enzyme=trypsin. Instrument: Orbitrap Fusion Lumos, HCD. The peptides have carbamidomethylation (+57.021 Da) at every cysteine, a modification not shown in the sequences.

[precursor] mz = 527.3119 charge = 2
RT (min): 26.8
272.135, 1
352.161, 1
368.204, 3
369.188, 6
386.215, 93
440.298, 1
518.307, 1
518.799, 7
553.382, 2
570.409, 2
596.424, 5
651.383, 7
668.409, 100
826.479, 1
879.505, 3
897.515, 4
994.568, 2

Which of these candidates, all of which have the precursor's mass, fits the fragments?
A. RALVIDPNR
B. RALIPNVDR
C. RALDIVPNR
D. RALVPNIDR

A = RALVIDPNR. Ion types: b and y; matched: 7 for A, 3 for B, 5 for C and 5 for D.

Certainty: secure, 99%
Labelled peaks: {"386.215": "y3", "826.479": "y7", "897.515": "y8", "440.298": "b4", "553.382": "b5", "668.409": "b6", "879.505": "b8", "272.135": "y2-NH3", "368.204": "y3-H2O", "369.188": "y3-NH3", "651.383": "b6-NH3", "518.307": "precursor-H2O++", "518.799": "precursor-NH3++"}